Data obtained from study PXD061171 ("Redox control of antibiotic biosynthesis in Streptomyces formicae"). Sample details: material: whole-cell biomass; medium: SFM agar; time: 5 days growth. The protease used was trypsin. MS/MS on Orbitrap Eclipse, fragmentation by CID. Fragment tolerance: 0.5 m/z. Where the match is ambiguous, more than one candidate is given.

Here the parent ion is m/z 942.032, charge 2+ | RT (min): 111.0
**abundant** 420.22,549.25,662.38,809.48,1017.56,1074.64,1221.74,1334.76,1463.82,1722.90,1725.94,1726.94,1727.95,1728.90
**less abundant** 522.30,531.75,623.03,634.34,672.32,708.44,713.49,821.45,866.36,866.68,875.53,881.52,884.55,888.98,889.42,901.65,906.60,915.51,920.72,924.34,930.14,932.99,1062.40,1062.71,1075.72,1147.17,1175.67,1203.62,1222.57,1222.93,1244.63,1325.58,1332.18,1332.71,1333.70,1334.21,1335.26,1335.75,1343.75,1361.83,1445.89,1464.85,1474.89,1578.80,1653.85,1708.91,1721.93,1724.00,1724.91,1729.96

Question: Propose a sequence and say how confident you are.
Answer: [TMTpro]-DEIFGPVLSVLSFR
Confidence: almost certain

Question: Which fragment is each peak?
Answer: 1221.74 y11; 1334.76 y12; 1074.64 y10; 1463.82 y13; 809.48 b4; 662.38 b3; 549.25 b2; 1017.56 y9; 420.22 b1; 1175.67 b8; 1464.85 y13 isotope; 708.44 y6; 1474.89 b11; 821.45 y7; 1203.62 y11-H2O; 866.36 b5; 1075.72 y10 isotope; 1222.57 y11 isotope; 932.99 p-H2O^2; 634.34 a3; 1062.71 b7; 522.30 y4; 1244.63 b9-H2O; 1343.75 b10-H2O; 1361.83 b10; 1708.91 b13; 1445.89 y13-H2O

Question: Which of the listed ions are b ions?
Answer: b1, b2, b3, b4, b5, b7, b8, b10, b11 and b13.

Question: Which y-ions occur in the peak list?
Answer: y4, y6, y7, y9, y10, y11, y12 and y13.

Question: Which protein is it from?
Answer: Aldehyde dehydrogenase (KY5_5045c, A0A291QF28), residues 389 to 402.

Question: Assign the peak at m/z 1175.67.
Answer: The m/z 1175.67 peak is b8, meaning the first 8 residues (DEIFGPVL), charge 1+.